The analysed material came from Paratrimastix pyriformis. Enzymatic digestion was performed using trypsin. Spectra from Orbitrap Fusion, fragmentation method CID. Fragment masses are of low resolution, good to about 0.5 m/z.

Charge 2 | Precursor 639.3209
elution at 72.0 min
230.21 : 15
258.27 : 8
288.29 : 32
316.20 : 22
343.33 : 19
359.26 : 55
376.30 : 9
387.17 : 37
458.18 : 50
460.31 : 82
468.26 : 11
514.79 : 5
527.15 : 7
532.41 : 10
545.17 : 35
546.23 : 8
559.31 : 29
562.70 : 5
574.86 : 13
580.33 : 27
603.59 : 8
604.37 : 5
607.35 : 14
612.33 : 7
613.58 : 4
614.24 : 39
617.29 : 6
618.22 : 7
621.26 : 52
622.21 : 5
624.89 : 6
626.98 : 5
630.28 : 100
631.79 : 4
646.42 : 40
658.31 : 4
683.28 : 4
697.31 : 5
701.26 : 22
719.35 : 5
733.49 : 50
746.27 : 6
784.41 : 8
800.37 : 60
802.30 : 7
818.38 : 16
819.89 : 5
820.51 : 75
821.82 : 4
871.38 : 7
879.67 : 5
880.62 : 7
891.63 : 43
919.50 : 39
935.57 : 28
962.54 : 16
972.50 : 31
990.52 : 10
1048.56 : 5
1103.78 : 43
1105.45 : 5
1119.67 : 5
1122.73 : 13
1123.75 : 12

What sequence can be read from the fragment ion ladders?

Converting the precursor at m/z 639.3209 (2+) to neutral mass gives 1276.627 Da.

y series | from C-terminus | start H2O + H+ (19.018):
y2 288.29: +269.27 = a gap that fits L/I + R (order open)
y3 359.26: +70.97 = A
y4 460.31: +101.05 = T
y5 559.31: +99.00 = V
y6 646.42: +87.11 = S
y7 733.49: +87.07 = S
y8 820.51: +87.02 = S
y9 891.63: +71.12 = A
y10 962.54: +70.91 = A
Final y -> MH+: 315.09 = a gap that fits E + W (order open)

Reading from the N-terminal end, the b series starts at a proton (1.007):
b ion 316.20: +315.19 = a gap that fits E + W (order open)
b ion 387.17: +70.97 = A
b ion 458.18: +71.01 = A
b ion 545.17: +86.99 = S
b ion 719.35: +174.18 = possibly S + S
b ion 818.38: +99.03 = V
b ion 919.50: +101.12 = T
b ion 990.52: +71.02 = A
From: last b ion; to: whole peptide (MH+ - H2O); difference: 269.10 = a gap that fits L/I + R (order open)

These singly charged ions give only part of the sequence: [gap 315.19]AASSSVTA[gap 269.27].

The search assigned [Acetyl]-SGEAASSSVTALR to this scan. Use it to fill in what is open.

- [Acetyl]-SGE: calculated 315.107, observed 315.19
- LR: calculated 269.185, observed 269.27
The peptide's calculated mass is 1276.626 Da.

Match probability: 0.99
Ions assigned: 630.28 prec-H2O++, 460.31 y4+, 820.51 y8+, 800.37 b9-H2O+, 359.26 y3+, 458.18 b5+, 733.49 y7+, 891.63 y9+, 646.42 y6+, 919.50 b10+, 614.24 b7-H2O+, 387.17 b4+, 545.17 b6+, 288.29 y2+, 972.50 b11-H2O+, 559.31 y5+, 316.20 b3+, 701.26 b8-H2O+, 818.38 b9+, 962.54 y10+, 574.86 y12++, 990.52 b11+, 546.23 b6+ isotope, 527.15 b6-H2O+, 719.35 b8+